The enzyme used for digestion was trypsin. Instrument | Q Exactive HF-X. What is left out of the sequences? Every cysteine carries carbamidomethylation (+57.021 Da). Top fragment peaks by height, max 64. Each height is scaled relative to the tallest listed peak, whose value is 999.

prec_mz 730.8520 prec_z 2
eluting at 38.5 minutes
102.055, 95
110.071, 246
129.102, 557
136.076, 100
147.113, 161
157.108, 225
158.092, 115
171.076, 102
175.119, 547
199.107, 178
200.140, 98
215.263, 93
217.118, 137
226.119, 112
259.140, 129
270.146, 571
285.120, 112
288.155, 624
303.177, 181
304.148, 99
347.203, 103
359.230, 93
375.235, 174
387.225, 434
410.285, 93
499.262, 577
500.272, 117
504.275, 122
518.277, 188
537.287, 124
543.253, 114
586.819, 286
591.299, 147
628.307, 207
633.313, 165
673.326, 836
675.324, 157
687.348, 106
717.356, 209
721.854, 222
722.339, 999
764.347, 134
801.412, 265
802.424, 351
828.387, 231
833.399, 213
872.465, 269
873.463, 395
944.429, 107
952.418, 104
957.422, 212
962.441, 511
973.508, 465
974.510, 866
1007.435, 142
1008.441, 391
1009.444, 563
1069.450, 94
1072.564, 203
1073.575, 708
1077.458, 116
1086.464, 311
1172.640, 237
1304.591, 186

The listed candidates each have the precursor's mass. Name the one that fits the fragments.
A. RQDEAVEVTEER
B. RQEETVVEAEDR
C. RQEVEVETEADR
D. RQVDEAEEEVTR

Option: D; peptide: RQVDEAEEEVTR. Ion matches (b and y): 4 for A, 3 for B, 2 for C and 13 for D.

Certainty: 99%
Explained peaks: imm. E 102.06 | y1-H2O 157.11 | y1-NH3 158.09 | y1 175.12 | y2-NH3 259.14 | y3 375.24 | b4 499.26 | y4 504.28 | b5 628.31 | y5 633.31 | parent-H2O(2+) 721.85 | parent-NH3(2+) 722.34 | b7 828.39 | y7 833.40 | y8-H2O 944.43 | b8 957.42 | y8 962.44 | b9-NH3 1069.45 | y9 1077.46 | b9 1086.46 | y11 1304.59